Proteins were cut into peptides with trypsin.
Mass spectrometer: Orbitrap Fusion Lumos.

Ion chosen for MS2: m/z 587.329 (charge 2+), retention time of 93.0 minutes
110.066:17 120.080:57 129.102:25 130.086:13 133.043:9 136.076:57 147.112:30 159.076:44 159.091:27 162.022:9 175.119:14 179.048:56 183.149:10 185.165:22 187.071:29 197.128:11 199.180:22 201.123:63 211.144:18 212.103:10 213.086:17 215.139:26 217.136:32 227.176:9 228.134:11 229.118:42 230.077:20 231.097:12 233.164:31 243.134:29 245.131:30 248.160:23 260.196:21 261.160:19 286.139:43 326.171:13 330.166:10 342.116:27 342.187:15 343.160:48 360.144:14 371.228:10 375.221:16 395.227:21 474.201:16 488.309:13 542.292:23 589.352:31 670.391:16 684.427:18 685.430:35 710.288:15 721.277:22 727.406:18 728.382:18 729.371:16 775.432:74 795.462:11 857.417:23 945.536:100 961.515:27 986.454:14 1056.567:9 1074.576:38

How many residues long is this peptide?
Peptide length = 10 residues.

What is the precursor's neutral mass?
From (m/z − 1.00728) × 2 we get 1172.643 Da.

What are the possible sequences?
VEGLWTLDLK (very high, 99%)

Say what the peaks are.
[(129.102, "y1-H2O"), (130.086, "y1-NH3"), (147.112, "y1"), (159.091, "Imm-W"), (201.123, "a2"), (229.118, "b2"), (260.196, "y2"), (286.139, "b3"), (330.166, "internal TLD"), (375.221, "y3"), (488.309, "y4"), (589.352, "y5"), (775.432, "y6"), (945.536, "y8"), (1056.567, "y9-H2O"), (1074.576, "y9")]
Another precursor seems to contribute: DAEEWFFTK/2 at m/z 586.77, with b2 187.071, y2 248.160, y3 395.227, y4 542.292, y6 857.417, y7 986.454